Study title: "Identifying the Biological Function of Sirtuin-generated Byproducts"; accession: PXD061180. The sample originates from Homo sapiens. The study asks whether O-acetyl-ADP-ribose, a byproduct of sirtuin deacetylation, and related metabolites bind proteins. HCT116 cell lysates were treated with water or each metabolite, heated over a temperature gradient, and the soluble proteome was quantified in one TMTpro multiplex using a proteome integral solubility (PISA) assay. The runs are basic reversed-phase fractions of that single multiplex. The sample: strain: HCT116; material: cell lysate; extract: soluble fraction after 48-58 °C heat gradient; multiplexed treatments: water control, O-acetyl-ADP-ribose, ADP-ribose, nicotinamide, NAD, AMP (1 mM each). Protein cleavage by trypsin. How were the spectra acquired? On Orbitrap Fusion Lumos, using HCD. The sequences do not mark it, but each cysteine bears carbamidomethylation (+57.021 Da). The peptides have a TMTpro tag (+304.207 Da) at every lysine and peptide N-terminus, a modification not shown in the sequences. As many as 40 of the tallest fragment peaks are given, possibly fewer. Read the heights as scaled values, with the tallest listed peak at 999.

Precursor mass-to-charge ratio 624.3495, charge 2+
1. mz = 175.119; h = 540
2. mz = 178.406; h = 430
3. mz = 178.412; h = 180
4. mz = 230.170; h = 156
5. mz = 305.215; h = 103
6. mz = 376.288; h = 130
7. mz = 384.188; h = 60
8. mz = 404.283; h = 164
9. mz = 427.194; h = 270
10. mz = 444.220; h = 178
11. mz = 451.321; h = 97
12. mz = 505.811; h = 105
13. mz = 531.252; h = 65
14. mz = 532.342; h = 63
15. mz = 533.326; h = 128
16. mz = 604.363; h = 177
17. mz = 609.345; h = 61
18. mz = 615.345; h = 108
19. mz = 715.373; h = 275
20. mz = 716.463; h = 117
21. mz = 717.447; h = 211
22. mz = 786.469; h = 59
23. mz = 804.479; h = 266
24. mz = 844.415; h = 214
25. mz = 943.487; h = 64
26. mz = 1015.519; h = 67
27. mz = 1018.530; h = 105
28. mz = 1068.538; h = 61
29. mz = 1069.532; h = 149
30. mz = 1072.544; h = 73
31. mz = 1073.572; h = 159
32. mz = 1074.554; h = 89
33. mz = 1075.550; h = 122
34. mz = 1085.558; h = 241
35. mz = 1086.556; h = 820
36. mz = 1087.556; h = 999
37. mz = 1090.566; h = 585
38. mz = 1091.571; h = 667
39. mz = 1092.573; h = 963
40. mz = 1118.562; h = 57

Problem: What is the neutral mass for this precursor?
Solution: 1246.684 Da, found by subtracting 1.00728 from the m/z and multiplying the difference by 2.

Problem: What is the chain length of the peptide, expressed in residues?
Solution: Residues: 9.

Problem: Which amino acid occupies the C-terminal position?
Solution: Arginine, i.e. R.

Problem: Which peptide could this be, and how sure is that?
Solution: VEALSPGDR
Confidence in the match: 0.99

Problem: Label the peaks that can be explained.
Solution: 175.12 [y1] | 444.22 [y4] | 531.25 [y5] | 715.37 [y7] | 844.42 [y8] | 404.28 [b1] | 533.33 [b2] | 604.36 [b3] | 717.45 [b4] | 804.48 [b5] | 1073.57 [b8] | 427.19 [y4-NH3] | 786.47 [b5-H2O] | 376.29 [a1] | 615.35 [precursor-H2O 2+] | 305.22 [intact tag]

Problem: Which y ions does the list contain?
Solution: y1, y4, y5, y7 and y8.